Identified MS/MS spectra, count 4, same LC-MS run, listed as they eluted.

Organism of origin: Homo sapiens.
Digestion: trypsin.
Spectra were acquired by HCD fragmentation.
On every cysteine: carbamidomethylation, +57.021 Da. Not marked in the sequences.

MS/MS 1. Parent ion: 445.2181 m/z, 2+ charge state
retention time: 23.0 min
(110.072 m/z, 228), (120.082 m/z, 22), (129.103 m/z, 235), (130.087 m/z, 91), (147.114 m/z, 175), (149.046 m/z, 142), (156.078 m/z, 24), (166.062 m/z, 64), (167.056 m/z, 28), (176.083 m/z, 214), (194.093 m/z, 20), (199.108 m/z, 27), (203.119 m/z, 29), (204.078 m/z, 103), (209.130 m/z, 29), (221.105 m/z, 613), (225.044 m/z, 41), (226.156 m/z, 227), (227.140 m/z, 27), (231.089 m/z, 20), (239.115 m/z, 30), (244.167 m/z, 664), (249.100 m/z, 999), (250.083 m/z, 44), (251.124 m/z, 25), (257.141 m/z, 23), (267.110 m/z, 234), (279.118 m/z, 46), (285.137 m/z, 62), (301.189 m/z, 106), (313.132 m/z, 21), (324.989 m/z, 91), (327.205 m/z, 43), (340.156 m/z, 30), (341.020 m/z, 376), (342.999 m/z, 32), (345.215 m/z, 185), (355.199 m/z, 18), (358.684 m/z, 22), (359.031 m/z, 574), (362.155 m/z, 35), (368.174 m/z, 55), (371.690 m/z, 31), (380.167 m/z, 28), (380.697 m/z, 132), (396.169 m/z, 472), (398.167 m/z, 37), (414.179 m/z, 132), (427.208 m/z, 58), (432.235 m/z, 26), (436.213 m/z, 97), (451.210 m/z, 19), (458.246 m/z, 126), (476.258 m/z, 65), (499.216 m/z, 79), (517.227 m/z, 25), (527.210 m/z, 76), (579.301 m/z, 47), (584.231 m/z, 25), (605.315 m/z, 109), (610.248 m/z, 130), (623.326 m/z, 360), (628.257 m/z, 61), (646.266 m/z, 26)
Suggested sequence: EHFMTPK
Certainty: very strong
Chemical formula: C40H60N10O11S | Calculated monoisotopic mass: 888.4164 Da | Matched intensity: 62% | From protein: piRNA biogenesis protein EXD1 (EXD1, Q8NHP7) | Location: 428-434 | Taxon: Homo sapiens
Fragment annotation:
b2-H2O: 249.100
y2: 244.167
b3-H2O: 396.169
y5: 623.326
y1-H2O: 129.103
b2: 267.110
imm H: 110.072
y2-H2O: 226.156
y3: 345.215
y1: 147.114
b3: 414.179
y6(2+): 380.697
y4-H2O: 458.246
y5-H2O: 605.315
precursor-H2O(2+): 436.213
y1-NH3: 130.087
b4-H2O: 527.210
y4: 476.258
int HF: 285.137
b5-H2O: 628.257
int FM: 279.118
y3-H2O: 327.205
int FMT-H2O: 362.155
y6-H2O(2+): 371.690
a2: 239.115
int FMT: 380.167
y2-NH3: 227.140
int TP: 199.108
b5: 646.266
int FM-CO: 251.124
int HFMT: 517.227
int HF-CO: 257.141
imm F: 120.082

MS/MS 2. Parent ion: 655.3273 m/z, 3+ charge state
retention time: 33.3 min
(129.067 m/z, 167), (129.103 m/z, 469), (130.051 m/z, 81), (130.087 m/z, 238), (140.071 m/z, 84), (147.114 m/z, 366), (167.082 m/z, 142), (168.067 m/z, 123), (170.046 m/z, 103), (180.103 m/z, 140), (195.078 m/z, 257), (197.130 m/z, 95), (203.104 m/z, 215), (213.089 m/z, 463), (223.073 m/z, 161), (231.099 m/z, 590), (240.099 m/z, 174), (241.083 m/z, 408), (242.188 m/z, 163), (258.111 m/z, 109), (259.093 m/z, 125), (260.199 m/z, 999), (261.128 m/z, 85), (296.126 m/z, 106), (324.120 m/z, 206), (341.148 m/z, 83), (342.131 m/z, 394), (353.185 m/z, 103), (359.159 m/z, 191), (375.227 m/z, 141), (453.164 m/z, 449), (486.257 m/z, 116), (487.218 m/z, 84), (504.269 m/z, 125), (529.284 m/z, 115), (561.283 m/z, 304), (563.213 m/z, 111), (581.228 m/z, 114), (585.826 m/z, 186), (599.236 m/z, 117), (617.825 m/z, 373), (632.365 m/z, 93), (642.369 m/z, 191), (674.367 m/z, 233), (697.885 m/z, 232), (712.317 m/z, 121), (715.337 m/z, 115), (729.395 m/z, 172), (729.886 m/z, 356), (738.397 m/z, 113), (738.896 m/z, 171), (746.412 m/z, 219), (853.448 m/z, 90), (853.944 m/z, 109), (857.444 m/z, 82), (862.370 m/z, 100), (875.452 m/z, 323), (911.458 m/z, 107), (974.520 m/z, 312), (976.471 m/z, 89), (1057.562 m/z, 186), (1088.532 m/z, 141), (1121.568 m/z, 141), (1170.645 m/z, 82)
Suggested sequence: EETEQLLM[Oxidation]VENKEDLK
Certainty: very strong
Chemical formula: C82H138N20O33S | Calculated monoisotopic mass: 1962.9456 Da | Matched intensity: 70% | From protein: piRNA biogenesis protein EXD1 (EXD1, Q8NHP7) | Location: 445-460 | Taxon: Homo sapiens
Fragment annotation:
y2: 260.199
a2: 231.099
y1-H2O: 129.103
b2-H2O: 241.083
b3-H2O: 342.131
y10(2+): 617.825
y1: 147.114
y12-NH3(2+): 729.886
y7: 875.452
y8: 974.520
y9(2+): 561.283
y1-NH3: 130.087
y11(2+): 674.367
y6: 746.412
int TEQ: 359.159
y11-CH4SO(2+): 642.369
y10-CH4SO(2+): 585.826
y9-CH4SO: 1057.562
int EQ-H2O: 240.099
y12-H2O(2+): 729.395
y12(2+) M+1: 738.896
y2-H2O: 242.188
y3: 375.227
y9: 1121.568
b2: 259.093
y4: 504.269
b6-H2O: 712.317
b5-H2O: 599.236
y4-H2O: 486.257
y9-CH4SO(2+): 529.284
y12(2+): 738.397
int EQ: 258.111
y14(2+) M+1: 853.944
y5: 632.365
y14(2+): 853.448
int LM[Oxidation]: 261.128
int NKED: 487.218
int TEQ-H2O: 341.148
y10-CH4SO: 1170.645
y7-H2O: 857.444

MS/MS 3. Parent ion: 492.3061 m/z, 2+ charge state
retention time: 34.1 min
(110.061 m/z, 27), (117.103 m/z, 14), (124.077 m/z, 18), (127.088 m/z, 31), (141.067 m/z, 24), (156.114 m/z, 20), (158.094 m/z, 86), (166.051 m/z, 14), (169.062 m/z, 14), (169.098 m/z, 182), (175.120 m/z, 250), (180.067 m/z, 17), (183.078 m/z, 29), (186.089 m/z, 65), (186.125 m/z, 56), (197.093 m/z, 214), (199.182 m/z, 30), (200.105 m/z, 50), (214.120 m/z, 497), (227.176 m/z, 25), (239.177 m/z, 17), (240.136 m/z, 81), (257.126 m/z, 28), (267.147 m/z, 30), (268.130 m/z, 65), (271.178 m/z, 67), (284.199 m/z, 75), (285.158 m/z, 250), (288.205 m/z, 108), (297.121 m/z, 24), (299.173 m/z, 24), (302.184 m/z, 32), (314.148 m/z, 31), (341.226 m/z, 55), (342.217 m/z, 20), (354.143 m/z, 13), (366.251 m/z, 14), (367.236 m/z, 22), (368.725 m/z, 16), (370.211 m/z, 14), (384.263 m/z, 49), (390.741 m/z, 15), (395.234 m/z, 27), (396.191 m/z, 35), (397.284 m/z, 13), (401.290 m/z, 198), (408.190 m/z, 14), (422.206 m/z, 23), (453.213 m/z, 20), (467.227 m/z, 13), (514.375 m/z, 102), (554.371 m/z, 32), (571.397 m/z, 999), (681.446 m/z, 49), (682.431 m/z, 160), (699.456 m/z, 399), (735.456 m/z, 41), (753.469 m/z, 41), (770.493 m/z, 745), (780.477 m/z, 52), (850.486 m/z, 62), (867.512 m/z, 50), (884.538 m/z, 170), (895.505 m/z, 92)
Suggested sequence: VNAQGLLIR
Certainty: very strong
Chemical formula: C43H78N14O12 | Calculated monoisotopic mass: 982.5924 Da | Matched intensity: 82% | From protein: piRNA biogenesis protein EXD1 (EXD1, Q8NHP7) | Location: 324-332 | Taxon: Homo sapiens
Fragment annotation:
y5: 571.397
y7: 770.493
b2: 214.120
y6: 699.456
b3: 285.158
y1: 175.120
b2-NH3: 197.093
y3: 401.290
y8: 884.538
y6-NH3: 682.431
y2: 288.205
y4: 514.375
y1-NH3: 158.094
int GLL: 284.199
y2-NH3: 271.178
b3-NH3: 268.130
int NA: 186.089
a2: 186.125
y8-NH3: 867.512
int AQ: 200.105
y3-NH3: 384.263
y7-NH3: 753.469
b4-NH3: 396.191
y5-NH3: 554.371
int NAQ: 314.148
int LL-CO: 199.182
b3-H2O: 267.147
int AQG: 257.126
int LL: 227.176
int QGL: 299.173
b5-NH3: 453.213
int AQGL: 370.211
int GLLI: 397.284

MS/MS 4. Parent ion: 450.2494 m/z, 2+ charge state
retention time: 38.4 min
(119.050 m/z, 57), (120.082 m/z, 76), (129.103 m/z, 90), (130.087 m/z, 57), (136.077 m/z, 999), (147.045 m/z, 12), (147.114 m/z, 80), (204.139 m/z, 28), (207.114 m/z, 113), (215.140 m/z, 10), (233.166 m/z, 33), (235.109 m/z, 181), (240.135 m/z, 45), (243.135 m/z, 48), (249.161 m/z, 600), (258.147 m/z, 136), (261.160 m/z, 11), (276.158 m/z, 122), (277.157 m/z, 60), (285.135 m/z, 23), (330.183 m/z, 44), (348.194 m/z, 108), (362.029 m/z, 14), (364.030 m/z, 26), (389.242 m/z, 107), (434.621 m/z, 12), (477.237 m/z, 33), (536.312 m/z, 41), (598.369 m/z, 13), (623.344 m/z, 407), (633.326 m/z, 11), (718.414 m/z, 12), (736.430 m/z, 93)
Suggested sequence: YLSFLEK
Certainty: very strong
Chemical formula: C44H66N8O12 | Calculated monoisotopic mass: 898.4800 Da | Matched intensity: 93% | From protein: piRNA biogenesis protein EXD1 (EXD1, Q8NHP7) | Location: 218-224 | Taxon: Homo sapiens
Fragment annotation:
imm Y: 136.077
a2: 249.161
y5: 623.344
int SF: 235.109
y2-H2O: 258.147
y2: 276.158
int SF-CO: 207.114
int LSF: 348.194
y3: 389.242
y6: 736.430
y1-H2O: 129.103
y1: 147.114
imm F: 120.082
b2: 277.157
y1-NH3: 130.087
int LE: 243.135
int LSF-H2O: 330.183
y4: 536.312
int SFLE: 477.237
int FL-CO: 233.166
y6-H2O: 718.414
int FL: 261.160
int LE-CO: 215.140